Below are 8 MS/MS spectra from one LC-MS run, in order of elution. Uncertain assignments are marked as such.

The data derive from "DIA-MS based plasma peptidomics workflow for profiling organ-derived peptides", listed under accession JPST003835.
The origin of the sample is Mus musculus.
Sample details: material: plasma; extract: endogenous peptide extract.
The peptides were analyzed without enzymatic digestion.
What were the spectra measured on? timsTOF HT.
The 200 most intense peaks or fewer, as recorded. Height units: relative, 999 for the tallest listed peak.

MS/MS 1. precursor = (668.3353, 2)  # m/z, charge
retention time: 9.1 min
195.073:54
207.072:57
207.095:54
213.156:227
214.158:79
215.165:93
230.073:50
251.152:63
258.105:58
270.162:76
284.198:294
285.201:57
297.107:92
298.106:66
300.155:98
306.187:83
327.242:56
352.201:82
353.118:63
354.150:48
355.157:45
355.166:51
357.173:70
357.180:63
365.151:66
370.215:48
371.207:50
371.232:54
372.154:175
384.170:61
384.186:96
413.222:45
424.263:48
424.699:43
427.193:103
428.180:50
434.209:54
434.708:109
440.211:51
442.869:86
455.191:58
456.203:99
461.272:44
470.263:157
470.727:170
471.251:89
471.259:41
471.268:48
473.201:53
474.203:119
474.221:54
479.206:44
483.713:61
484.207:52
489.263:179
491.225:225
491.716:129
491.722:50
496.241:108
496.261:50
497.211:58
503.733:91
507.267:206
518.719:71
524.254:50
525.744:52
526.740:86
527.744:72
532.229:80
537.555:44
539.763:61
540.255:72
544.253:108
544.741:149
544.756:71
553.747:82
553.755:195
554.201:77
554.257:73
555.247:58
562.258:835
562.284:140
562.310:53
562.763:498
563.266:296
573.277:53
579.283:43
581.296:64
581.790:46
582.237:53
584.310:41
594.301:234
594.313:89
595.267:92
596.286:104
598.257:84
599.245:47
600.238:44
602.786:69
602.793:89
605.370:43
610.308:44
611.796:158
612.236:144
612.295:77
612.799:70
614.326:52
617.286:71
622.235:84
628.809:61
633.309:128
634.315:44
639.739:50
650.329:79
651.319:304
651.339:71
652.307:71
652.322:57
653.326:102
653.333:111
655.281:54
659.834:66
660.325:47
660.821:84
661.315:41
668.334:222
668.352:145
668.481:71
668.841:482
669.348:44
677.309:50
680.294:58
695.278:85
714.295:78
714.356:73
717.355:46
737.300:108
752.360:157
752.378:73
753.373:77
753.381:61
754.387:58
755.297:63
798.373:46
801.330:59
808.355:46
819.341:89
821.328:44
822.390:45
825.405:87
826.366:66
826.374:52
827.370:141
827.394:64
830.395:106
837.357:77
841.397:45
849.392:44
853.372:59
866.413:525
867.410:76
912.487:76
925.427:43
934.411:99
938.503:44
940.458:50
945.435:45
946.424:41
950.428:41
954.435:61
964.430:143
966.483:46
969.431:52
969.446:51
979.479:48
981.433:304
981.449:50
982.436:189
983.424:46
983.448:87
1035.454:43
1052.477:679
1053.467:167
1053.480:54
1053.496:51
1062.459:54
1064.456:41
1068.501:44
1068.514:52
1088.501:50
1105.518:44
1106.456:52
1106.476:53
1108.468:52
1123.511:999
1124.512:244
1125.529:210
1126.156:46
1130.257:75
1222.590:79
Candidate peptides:
1) LVAADNTGSHTLH: firm, 99%
Ions assigned:
m/z 1123.511: y11
m/z 562.258: y11++
m/z 1052.477: y10
m/z 866.413: y8
m/z 562.763: y11++ isotope
m/z 651.319: y6
m/z 981.433: y9
m/z 563.266: y11++ 2nd isotope
m/z 284.198: b3
m/z 1124.512: y11 isotope
m/z 594.301: y5
m/z 213.156: b2
m/z 491.225: y9++
m/z 668.334: prec++
m/z 507.267: y4
m/z 982.436: y9 isotope
m/z 489.263: y4-H2O
m/z 372.154: AADN internal
m/z 611.796: y12++
m/z 470.263: b5
m/z 752.360: y7
m/z 964.430: y9-NH3
m/z 633.309: y6-H2O
m/z 526.740: y10++
m/z 352.201: y3-H2O
m/z 553.747: y11-NH3++
m/z 214.158: b2 isotope
m/z 1222.590: y12
m/z 612.295: y12++ isotope
m/z 867.410: y8 isotope
m/z 612.799: y12++ 2nd isotope
m/z 602.786: y12-H2O++
m/z 659.834: prec-NH3++
m/z 251.152: y2-H2O
m/z 285.201: b3 isotope
m/z 652.322: y6 isotope
m/z 1053.480: y10 isotope
m/z 1106.476: y11-NH3
m/z 525.744: b11-NH3++
m/z 491.722: y9++ isotope
m/z 370.215: y3
m/z 581.790: b12-H2O++
m/z 966.483: b10
m/z 634.315: y6-H2O isotope
m/z 849.392: y8-NH3
m/z 1105.518: y11-H2O
m/z 424.699: y8-H2O++
m/z 1035.454: y10-NH3
m/z 584.310: b6

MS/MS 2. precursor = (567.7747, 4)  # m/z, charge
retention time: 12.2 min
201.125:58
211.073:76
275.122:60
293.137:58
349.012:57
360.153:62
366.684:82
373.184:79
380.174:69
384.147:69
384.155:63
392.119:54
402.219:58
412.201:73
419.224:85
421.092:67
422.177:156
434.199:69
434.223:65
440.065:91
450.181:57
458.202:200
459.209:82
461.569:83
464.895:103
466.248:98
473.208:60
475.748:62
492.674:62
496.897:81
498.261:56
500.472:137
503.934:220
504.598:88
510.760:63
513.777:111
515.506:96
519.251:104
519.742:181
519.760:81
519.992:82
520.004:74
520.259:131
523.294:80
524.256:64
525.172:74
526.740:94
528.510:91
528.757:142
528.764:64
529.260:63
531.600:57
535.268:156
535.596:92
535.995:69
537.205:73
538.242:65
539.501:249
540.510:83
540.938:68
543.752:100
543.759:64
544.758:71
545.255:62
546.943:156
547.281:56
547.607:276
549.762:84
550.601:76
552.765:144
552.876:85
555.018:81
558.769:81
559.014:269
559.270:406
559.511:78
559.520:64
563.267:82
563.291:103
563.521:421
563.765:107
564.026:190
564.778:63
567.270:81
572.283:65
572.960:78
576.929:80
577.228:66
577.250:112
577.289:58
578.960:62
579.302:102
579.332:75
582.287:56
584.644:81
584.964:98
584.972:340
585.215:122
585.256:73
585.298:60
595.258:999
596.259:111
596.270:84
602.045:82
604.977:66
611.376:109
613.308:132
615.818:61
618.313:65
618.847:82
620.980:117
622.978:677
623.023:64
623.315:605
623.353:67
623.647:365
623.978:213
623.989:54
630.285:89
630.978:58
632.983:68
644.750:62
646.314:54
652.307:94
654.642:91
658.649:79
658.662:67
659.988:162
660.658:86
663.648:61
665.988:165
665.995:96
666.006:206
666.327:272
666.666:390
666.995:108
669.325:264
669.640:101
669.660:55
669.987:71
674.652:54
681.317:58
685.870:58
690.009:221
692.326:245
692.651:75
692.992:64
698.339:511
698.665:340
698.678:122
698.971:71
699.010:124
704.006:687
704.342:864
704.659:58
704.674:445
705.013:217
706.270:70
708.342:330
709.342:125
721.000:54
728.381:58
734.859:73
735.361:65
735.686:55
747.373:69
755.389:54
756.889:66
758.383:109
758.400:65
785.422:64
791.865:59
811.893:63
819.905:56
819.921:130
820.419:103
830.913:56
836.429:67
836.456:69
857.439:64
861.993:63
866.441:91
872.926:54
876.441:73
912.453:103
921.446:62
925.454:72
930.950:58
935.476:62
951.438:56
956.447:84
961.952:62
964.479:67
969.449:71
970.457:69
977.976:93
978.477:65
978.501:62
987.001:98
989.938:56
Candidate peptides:
1) GTNEDLEQRQFNKLGSASHH: firm, 99%
Ions assigned:
m/z 595.258: y6
m/z 704.342: y18+++ isotope
m/z 704.006: y18+++
m/z 622.978: y16+++
m/z 623.315: y16+++ isotope
m/z 704.674: y18+++ 2nd isotope
m/z 563.521: prec-NH3++++
m/z 623.647: y16+++ 2nd isotope
m/z 708.342: y7
m/z 503.934: y13+++
m/z 705.013: y18+++ 3rd isotope
m/z 623.978: y16+++ 3rd isotope
m/z 546.943: y14+++
m/z 613.308: y11++
m/z 819.921: y14++
m/z 709.342: y7 isotope
m/z 577.250: y6-H2O
m/z 596.259: y6 isotope
m/z 820.419: y14++ isotope
m/z 665.995: y17+++
m/z 630.285: b6
m/z 563.267: prec-H2O++++
m/z 584.644: y15+++
m/z 876.441: y15++
m/z 925.454: y16-NH3++
m/z 380.174: y3
m/z 384.147: b4-H2O
m/z 836.429: y8
m/z 538.242: y5
m/z 475.748: y9++
m/z 293.137: y2
m/z 547.281: y14+++ isotope
m/z 755.389: y13++

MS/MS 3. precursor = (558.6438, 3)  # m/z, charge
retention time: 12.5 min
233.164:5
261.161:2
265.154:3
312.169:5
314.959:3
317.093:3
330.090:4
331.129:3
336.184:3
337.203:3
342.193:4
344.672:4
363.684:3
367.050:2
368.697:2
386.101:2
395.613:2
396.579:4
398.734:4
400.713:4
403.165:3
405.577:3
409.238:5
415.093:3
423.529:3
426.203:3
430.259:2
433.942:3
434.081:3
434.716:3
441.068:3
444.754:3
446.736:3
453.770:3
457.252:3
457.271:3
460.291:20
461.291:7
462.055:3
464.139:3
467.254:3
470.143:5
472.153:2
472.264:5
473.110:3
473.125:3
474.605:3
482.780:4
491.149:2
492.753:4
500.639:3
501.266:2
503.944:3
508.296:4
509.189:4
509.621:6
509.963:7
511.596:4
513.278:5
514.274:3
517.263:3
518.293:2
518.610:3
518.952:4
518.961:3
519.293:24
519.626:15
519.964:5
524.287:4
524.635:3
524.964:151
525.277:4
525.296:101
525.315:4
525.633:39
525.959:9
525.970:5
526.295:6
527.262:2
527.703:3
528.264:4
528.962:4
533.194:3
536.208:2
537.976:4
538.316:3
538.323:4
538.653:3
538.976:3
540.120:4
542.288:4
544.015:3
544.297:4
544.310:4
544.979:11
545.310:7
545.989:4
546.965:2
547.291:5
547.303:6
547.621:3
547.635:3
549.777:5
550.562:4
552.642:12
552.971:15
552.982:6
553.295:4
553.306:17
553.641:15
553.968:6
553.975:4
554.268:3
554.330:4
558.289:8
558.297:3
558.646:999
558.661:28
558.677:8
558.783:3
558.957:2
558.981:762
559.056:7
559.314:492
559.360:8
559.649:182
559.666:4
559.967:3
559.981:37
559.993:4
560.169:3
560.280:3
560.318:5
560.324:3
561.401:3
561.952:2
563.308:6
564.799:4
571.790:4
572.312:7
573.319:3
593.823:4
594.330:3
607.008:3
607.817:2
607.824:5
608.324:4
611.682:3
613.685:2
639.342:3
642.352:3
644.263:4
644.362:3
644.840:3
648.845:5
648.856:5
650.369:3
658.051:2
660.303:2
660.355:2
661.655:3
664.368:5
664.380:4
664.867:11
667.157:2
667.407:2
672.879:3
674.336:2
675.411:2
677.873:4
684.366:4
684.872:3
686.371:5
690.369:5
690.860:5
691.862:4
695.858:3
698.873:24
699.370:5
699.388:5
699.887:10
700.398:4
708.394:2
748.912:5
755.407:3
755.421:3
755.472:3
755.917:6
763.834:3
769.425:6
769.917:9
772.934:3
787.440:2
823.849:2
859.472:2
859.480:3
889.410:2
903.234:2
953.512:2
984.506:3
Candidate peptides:
1) FINRERANNVLART: good, 90%
Ions assigned:
m/z 558.646: prec+++
m/z 698.873: y12-NH3++
m/z 460.291: y4
m/z 553.306: prec-NH3+++ isotope
m/z 552.971: prec-NH3+++
m/z 553.641: prec-NH3+++ 2nd isotope
m/z 552.642: prec-H2O+++
m/z 699.887: b12++
m/z 461.291: y4 isotope
m/z 572.312: y10++
m/z 563.308: y10-H2O++
m/z 509.621: y13+++
m/z 664.368: b11++
m/z 513.278: INRE internal
m/z 549.777: b9-NH3++
m/z 699.370: y12-NH3++ isotope
m/z 233.164: a2
m/z 607.824: b10++
m/z 608.324: b10++ isotope
m/z 553.975: prec-NH3+++ 3rd isotope
m/z 492.753: b8-NH3++
m/z 337.203: y6++
m/z 514.274: b4-NH3
m/z 650.369: y11++
m/z 755.421: y13-NH3++
m/z 984.506: b8-NH3
m/z 261.161: b2
m/z 501.266: b8++
m/z 660.355: b5
m/z 787.440: y7

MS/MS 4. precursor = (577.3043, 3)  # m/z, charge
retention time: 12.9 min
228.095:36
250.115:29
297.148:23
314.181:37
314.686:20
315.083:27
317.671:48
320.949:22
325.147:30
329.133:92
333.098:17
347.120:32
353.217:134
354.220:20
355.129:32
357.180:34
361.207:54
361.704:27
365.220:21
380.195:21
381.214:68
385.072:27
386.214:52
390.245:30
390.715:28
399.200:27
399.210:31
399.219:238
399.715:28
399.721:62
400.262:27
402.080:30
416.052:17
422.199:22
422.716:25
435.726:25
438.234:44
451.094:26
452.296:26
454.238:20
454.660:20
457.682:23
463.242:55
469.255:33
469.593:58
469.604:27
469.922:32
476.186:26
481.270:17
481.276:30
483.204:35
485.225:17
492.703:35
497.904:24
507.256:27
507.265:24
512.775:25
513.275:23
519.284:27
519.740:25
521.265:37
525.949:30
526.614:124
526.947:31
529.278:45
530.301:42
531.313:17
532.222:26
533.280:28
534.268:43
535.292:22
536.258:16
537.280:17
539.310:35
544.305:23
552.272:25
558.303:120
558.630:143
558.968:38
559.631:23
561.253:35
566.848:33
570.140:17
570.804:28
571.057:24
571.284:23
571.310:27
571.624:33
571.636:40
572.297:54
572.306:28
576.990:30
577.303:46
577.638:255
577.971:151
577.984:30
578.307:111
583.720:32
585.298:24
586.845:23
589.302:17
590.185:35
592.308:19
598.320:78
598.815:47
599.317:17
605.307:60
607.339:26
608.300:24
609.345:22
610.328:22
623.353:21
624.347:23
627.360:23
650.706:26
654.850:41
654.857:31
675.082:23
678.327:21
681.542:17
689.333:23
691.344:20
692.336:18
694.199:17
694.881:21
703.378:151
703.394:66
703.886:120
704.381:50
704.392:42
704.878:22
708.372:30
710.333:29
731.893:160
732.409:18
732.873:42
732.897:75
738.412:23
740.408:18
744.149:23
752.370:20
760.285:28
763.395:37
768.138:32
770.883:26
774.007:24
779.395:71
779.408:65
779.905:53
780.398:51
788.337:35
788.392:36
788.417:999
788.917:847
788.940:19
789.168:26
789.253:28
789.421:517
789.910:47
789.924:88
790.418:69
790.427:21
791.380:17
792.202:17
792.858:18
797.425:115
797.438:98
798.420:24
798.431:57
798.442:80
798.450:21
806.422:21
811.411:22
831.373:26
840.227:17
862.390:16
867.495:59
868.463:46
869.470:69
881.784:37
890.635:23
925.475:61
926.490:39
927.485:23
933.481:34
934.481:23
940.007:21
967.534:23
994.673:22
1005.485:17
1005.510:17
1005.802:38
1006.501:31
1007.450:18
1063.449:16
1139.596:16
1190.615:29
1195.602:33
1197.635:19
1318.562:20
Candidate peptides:
1) GPSVPPVYGLEVSDVSK: tentative, 45%
Ions assigned:
m/z 788.417: y15++
m/z 788.917: y15++ isotope
m/z 797.425: b8
m/z 598.320: y11++
m/z 381.214: PSVP internal
m/z 779.408: b8-H2O
m/z 798.431: b8 isotope
m/z 317.671: y6++
m/z 577.303: prec+++
m/z 438.234: b5
m/z 530.301: PVYGL internal
m/z 763.395: y7
m/z 933.481: y9
m/z 1195.602: y11
m/z 571.624: prec-NH3+++
m/z 525.949: y15+++
m/z 967.534: b10
m/z 934.481: y9 isotope
m/z 535.292: b6
m/z 589.302: y11-H2O++

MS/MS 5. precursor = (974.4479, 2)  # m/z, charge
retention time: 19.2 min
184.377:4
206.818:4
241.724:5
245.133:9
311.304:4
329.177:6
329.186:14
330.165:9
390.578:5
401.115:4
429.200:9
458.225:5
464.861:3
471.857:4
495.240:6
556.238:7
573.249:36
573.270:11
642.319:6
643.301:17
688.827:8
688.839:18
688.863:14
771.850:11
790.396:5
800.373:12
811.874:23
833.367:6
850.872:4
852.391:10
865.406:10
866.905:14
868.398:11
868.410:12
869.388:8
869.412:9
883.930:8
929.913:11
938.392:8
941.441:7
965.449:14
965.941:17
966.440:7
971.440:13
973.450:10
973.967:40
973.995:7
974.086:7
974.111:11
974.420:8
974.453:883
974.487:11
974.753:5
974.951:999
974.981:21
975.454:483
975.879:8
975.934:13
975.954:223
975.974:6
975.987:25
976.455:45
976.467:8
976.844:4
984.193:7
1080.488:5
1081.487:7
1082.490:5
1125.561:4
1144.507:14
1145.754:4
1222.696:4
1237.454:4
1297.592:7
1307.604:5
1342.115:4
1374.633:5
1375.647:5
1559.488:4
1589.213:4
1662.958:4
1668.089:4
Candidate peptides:
1) TNIEDPSSHVPEFSSSSK: good, 90%
Ions assigned:
m/z 974.951: prec++ isotope
m/z 974.453: prec++
m/z 975.454: prec++ 2nd isotope
m/z 975.954: prec++ 3rd isotope
m/z 573.249: b5
m/z 866.905: y16++
m/z 965.449: prec-H2O++
m/z 329.186: b3
m/z 868.410: y8
m/z 869.412: y8 isotope
m/z 495.240: y5
m/z 642.319: y6
m/z 1375.647: y13
m/z 458.225: b4
m/z 1080.488: b10

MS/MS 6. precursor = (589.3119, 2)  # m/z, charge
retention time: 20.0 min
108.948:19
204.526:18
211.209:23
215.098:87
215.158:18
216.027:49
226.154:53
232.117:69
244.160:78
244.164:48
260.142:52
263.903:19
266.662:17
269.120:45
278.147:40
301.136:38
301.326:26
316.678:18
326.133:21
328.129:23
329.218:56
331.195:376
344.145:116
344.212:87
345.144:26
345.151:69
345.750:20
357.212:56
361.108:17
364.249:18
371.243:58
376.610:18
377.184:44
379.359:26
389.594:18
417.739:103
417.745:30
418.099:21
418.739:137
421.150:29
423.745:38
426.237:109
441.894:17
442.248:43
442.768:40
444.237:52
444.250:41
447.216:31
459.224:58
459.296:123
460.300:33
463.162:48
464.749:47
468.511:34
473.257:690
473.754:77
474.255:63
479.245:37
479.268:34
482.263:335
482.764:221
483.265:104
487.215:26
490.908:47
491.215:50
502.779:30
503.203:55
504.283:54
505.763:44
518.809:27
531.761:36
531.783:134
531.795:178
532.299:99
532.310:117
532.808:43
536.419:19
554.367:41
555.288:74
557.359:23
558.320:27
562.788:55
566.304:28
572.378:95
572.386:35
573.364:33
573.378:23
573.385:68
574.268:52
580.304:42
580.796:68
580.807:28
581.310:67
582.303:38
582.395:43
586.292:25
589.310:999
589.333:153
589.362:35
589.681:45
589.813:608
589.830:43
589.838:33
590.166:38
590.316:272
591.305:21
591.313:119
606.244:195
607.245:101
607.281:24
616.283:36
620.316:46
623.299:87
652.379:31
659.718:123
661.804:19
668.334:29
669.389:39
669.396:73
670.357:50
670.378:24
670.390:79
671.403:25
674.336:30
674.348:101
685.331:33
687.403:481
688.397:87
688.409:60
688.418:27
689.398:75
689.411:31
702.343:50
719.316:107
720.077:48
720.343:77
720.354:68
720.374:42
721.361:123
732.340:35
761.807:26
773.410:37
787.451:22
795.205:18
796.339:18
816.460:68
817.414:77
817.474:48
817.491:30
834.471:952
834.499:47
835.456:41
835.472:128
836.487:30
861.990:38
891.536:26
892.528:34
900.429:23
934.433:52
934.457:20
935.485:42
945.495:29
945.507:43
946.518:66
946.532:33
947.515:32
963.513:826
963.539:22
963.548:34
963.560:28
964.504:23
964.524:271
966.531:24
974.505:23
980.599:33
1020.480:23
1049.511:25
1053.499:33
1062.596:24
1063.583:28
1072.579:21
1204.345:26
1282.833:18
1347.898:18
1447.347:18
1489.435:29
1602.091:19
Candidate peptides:
1) DVEFDIKSPK: firm, 99%
Ions assigned:
m/z 589.310: prec++
m/z 834.471: y7
m/z 963.513: y8
m/z 473.257: y8-H2O++
m/z 687.403: y6
m/z 331.195: y3
m/z 482.263: y8++
m/z 482.764: y8++ isotope
m/z 606.244: b5
m/z 531.795: y9++
m/z 835.472: y7 isotope
m/z 459.296: y4
m/z 344.145: b3
m/z 719.316: b6
m/z 483.265: y8++ 2nd isotope
m/z 417.739: y7++
m/z 607.245: b5 isotope
m/z 532.299: y9++ isotope
m/z 572.378: y5
m/z 344.212: y6++
m/z 670.390: y6-NH3
m/z 669.396: y6-H2O
m/z 580.796: prec-NH3++
m/z 816.460: y7-H2O
m/z 688.409: y6 isotope
m/z 459.224: b8-NH3++
m/z 329.218: IKS internal
m/z 357.212: DIK internal
m/z 504.283: FDIK internal
m/z 226.154: y2-H2O
m/z 934.433: b8
m/z 491.215: b4
m/z 244.164: y2
m/z 945.507: y8-H2O
m/z 580.304: prec-H2O++
m/z 554.367: y5-H2O
m/z 460.300: y4 isotope
m/z 689.411: y6 2nd isotope
m/z 580.807: prec-H2O++ isotope
m/z 1062.596: y9
m/z 573.378: y5 isotope
m/z 326.133: b3-H2O

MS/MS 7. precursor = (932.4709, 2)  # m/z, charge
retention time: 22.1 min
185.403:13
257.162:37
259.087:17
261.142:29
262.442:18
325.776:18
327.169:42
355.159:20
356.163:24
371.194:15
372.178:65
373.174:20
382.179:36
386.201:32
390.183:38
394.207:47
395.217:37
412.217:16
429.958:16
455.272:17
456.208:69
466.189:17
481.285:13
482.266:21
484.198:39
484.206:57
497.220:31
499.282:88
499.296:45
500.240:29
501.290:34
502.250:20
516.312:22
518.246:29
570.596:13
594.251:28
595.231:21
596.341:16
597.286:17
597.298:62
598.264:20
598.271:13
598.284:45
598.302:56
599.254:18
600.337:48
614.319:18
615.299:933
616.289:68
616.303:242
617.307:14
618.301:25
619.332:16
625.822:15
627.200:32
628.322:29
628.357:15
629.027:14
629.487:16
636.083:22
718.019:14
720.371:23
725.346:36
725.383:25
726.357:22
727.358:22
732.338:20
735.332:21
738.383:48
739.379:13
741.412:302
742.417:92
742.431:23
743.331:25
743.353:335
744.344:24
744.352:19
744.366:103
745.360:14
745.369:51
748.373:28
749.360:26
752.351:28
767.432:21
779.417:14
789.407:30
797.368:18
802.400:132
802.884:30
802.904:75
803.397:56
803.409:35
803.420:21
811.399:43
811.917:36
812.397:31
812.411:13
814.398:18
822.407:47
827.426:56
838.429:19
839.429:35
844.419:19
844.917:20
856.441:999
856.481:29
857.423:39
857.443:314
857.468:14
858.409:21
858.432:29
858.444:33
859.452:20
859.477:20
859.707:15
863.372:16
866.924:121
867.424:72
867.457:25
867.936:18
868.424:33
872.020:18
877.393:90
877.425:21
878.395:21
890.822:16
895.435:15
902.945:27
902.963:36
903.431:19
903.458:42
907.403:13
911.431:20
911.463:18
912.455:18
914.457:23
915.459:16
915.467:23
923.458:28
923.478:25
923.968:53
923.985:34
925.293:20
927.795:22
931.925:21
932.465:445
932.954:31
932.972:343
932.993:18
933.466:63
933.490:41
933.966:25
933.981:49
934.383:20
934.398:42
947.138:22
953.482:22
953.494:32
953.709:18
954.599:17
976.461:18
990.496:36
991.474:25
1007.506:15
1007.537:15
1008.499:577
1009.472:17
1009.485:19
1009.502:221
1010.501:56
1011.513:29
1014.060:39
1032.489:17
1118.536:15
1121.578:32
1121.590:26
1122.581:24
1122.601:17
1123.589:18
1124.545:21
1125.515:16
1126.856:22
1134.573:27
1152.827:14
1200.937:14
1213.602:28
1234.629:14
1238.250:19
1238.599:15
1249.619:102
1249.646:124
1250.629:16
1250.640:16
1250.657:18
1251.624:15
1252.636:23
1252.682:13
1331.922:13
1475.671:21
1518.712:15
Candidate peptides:
1) IEQKEIDPPAQPQEEI: firm, 99%
Ions assigned:
m/z 856.441: b7
m/z 615.299: y5
m/z 1008.499: y9
m/z 932.465: prec++
m/z 932.972: prec++ isotope
m/z 743.353: y6
m/z 857.443: b7 isotope
m/z 741.412: b6
m/z 616.303: y5 isotope
m/z 1009.502: y9 isotope
m/z 802.400: b14++
m/z 1249.646: b11
m/z 866.924: b15++
m/z 742.417: b6 isotope
m/z 499.282: b4
m/z 802.904: b14++ isotope
m/z 867.424: b15++ isotope
m/z 372.178: y3-H2O
m/z 933.466: prec++ 2nd isotope
m/z 597.298: y5-H2O
m/z 484.206: PQEE internal
m/z 1010.501: y9 2nd isotope
m/z 923.968: prec-NH3++
m/z 600.337: a5
m/z 738.383: y13-H2O++
m/z 394.207: PPAQ internal
m/z 811.399: y14++
m/z 390.183: y3
m/z 257.162: QK internal
m/z 725.346: y6-H2O
m/z 990.496: y9-H2O
m/z 803.409: b14++ 2nd isotope
m/z 839.429: b7-NH3
m/z 386.201: EQK internal
m/z 953.494: b8
m/z 1121.578: b10
m/z 802.884: y14-NH3++
m/z 261.142: y2
m/z 628.322: b5
m/z 1011.513: y9 3rd isotope
m/z 500.240: y4-H2O
m/z 518.246: y4
m/z 923.458: prec-H2O++
m/z 933.966: prec++ 3rd isotope
m/z 991.474: y9-NH3
m/z 1122.581: b10 isotope
m/z 482.266: b4-NH3
m/z 858.409: b15-NH3++
m/z 355.159: PQE internal
m/z 911.431: y8
m/z 598.264: y5-NH3
m/z 744.352: y6 isotope
m/z 838.429: b7-H2O
m/z 797.368: y7-NH3
m/z 814.398: y7
m/z 1123.589: b10 2nd isotope
m/z 1250.657: b11 isotope
m/z 1250.640: b11 isotope
m/z 371.194: b3
m/z 617.307: y5 2nd isotope
m/z 745.360: y6 2nd isotope
m/z 481.285: b4-H2O

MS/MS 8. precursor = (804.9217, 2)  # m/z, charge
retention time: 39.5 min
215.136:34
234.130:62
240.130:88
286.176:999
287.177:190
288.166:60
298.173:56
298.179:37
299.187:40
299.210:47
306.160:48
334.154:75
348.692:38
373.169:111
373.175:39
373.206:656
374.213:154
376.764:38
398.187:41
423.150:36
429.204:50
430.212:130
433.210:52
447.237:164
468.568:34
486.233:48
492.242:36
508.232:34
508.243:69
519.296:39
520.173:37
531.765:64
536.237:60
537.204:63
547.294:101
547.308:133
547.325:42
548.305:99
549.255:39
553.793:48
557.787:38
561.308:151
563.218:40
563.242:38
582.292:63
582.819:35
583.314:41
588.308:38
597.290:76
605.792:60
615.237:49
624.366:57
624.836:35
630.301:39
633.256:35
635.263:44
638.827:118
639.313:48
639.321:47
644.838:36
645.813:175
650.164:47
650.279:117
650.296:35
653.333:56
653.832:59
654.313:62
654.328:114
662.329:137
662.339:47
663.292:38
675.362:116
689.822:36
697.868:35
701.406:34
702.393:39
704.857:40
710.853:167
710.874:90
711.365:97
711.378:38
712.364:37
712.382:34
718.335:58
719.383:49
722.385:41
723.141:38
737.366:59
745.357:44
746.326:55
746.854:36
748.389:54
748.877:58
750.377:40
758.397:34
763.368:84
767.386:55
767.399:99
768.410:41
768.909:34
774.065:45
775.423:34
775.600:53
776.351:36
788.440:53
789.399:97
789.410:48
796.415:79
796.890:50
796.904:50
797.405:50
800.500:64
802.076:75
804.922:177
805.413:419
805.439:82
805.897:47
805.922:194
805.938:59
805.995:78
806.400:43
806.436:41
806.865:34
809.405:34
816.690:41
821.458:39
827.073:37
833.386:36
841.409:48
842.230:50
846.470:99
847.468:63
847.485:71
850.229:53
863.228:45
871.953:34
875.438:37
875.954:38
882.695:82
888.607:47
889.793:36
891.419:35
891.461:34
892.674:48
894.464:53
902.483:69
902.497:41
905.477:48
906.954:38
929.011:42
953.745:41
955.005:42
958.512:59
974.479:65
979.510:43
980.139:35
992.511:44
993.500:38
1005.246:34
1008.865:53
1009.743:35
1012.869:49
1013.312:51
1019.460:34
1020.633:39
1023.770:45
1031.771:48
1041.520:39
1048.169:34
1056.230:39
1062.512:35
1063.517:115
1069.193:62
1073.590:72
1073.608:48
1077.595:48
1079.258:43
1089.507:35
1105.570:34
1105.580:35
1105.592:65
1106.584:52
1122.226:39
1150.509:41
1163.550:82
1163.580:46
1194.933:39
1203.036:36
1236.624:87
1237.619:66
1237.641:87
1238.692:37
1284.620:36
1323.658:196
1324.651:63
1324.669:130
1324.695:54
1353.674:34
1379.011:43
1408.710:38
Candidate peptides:
1) ISGDYNLKTLMSPLG: firm, 99%
Ions assigned:
m/z 286.176: y3
m/z 373.206: y4
m/z 1323.658: b12
m/z 287.177: y3 isotope
m/z 804.922: prec++
m/z 710.853: b13++
m/z 374.213: y4 isotope
m/z 1324.669: b12 isotope
m/z 650.279: b6
m/z 373.169: b4
m/z 767.399: b14++
m/z 846.470: y8
m/z 240.130: b3-H2O
m/z 1236.624: b11
m/z 763.368: b7
m/z 796.415: prec-NH3++
m/z 508.243: a5
m/z 1237.619: b11 isotope
m/z 974.479: b9-H2O
m/z 1105.592: b10
m/z 847.468: y8 isotope
m/z 1324.651: b12 isotope
m/z 536.237: b5
m/z 653.832: b12-NH3++
m/z 653.333: b12-H2O++
m/z 298.173: SPL internal
m/z 746.326: b7-NH3
m/z 748.389: y14++
m/z 433.210: TLMS internal
m/z 486.233: y5-H2O
m/z 1073.608: y10
m/z 1077.595: a10
m/z 662.339: b12++
m/z 992.511: b9
m/z 745.357: b7-H2O
m/z 704.857: y13++
m/z 519.296: YNLK internal
m/z 1408.710: y13
m/z 423.150: SGDY internal
m/z 633.256: b6-NH3
m/z 891.461: b8
m/z 758.397: b14-H2O++